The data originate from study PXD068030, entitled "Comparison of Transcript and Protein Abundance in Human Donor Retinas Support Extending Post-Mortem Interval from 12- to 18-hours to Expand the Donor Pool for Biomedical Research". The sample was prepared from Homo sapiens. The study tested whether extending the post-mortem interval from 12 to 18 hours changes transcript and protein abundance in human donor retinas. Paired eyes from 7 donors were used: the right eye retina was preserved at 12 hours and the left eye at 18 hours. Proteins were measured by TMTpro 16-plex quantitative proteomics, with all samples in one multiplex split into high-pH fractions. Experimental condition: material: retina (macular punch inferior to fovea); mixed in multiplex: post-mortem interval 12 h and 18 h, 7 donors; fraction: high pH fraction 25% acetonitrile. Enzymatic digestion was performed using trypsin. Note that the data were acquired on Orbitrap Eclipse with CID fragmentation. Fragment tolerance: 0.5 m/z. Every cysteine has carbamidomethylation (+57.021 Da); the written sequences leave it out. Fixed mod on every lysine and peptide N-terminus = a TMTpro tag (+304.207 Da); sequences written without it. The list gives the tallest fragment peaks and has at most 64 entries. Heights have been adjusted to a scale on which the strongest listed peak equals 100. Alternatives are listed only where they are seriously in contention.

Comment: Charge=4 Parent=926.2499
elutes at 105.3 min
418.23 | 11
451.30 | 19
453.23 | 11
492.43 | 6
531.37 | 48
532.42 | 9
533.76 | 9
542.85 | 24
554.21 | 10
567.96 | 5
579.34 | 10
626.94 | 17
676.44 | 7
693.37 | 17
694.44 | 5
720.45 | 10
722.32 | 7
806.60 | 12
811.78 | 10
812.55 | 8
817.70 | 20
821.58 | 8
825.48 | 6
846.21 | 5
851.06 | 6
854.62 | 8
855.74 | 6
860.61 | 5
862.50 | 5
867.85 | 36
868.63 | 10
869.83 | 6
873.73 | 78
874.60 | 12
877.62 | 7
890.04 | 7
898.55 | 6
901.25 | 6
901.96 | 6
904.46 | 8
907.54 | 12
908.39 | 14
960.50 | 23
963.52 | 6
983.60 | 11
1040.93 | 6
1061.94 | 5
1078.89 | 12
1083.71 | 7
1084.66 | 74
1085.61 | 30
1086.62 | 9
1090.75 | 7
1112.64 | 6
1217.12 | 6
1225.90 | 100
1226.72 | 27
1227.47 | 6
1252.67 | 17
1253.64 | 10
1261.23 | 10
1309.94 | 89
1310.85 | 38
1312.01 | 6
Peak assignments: b1 = 418.23 | y1 = 451.30 | b2 = 531.37 | b2+i = 532.42 | b7(2+) = 542.85 | y7(2+) = 567.96 | y2 = 579.34 | b9(2+) = 626.94 | y3-17 = 676.44 | y3 = 693.37 | y3+i = 694.44 | y10(2+) = 720.45 | y4 = 806.60 | b5 = 854.62 | y5 = 877.62 | b14(2+) = 904.46 | b6 = 983.60 | b7 = 1084.66 | b7+i = 1085.61 | y17(2+) = 1112.64 | y19(2+) = 1225.90 | b9 = 1252.67 | b9+i = 1253.64 | y20(2+) = 1261.23 | y21(2+) = 1309.94
Candidates, best first:
1. LIPPEETPAPETDINLEVSFAEQALNQK (firm, 99%)
Modifications: only the fixed ones
Elemental formula: C153[13C]14H267N35[15N]4O54
Error: +0.2 ppm
Share of listed intensity explained: 54%
Cleavages seen: 16 of 27
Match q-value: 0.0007
From protein: Rho GTPase-activating protein 18 (ARHGAP18, Q8N392)
Species: Homo sapiens
Residues the ladder does not order: P3-E5, P10-E11, T12-I14, N15-V18, S19-A21, E22-Q23